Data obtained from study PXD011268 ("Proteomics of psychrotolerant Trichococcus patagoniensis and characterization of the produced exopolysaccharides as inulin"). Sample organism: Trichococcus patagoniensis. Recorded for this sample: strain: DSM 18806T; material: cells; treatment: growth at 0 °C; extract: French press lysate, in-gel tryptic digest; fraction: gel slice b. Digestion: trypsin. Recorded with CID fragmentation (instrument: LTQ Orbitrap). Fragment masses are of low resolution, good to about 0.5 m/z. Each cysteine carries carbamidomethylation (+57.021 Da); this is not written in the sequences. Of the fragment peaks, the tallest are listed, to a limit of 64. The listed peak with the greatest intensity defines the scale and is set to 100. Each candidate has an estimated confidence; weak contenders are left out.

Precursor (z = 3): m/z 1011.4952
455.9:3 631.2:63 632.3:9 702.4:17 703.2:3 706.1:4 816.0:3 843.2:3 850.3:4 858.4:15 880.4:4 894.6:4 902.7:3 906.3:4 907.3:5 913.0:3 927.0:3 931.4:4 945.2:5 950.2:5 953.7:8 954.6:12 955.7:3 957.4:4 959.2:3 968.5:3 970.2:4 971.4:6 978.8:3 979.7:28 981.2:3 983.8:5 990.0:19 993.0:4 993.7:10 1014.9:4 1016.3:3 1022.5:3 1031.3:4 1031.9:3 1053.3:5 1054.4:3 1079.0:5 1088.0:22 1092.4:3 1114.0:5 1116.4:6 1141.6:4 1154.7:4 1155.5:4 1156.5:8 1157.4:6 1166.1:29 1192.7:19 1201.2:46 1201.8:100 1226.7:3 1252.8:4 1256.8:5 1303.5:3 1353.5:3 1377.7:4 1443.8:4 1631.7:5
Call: DVLVTPDTKTDEQGNDYGLIGVAPPM[Oxidation]DR (confidence 90%)
PTMs: oxidation on M26
Formula: C129H206N34O48S
Mass error: +6.4 ppm
Share of listed intensity explained: 52%
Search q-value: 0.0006
Protein's organism: Trichococcus patagoniensis
Ions assigned:
- 631.2: y5
- 632.3: y5 iso1
- 702.4: y6
- 703.2: y6 iso1
- 858.4: y8
- 954.6: y9-NH3
- 955.7: y9-NH3 iso1
- 971.4: y9
- 1088.0: b20++
- 1116.4: b21++
- 1141.6: y11
- 1166.1: b22++
- 1192.7: b23-H2O++
- 1201.8: b23++
- 1303.5: y24++